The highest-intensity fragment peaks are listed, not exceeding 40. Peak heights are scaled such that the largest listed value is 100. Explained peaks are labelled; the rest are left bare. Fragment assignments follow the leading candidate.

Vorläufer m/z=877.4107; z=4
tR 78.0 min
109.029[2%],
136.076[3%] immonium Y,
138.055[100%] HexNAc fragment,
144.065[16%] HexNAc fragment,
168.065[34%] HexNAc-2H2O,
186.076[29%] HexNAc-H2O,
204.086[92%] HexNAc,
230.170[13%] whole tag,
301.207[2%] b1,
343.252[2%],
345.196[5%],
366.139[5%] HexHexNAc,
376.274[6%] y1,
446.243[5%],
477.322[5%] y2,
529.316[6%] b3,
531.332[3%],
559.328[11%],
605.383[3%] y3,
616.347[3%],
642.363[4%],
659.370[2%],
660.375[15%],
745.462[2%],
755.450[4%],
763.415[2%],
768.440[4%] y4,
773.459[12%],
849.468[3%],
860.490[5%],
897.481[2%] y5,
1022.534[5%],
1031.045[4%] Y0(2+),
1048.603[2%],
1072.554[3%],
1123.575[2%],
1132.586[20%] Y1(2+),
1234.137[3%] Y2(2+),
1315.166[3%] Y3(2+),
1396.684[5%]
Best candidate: [TMT6plex]-ALDN[Glycan:HexNAc4Hex3Fuc1]SSLYAEYQTK[TMT6plex] at M+1, probable, 90%
Modified residues: a TMT 6/10/11-plex tag on the N-terminus, an N-glycan of composition HexNAc4Hex3Fuc1 on N4 and a TMT 6/10/11-plex tag on K14 | Calculated mass: 3504.6171 Da | Explained intensity: 78% | Cleavages seen: 7 of 13 | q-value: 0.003 | Measured neutral mass: 3505.614 Da (M+1 peak)

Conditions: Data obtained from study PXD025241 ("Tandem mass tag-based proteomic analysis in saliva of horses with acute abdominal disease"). Taxon: Equus caballus. Sample conditions: material: saliva; mixed conditions: acute abdominal disease and healthy horses with pooled internal standard. Digestion: trypsin. The mass spectrometer was Q Exactive Plus.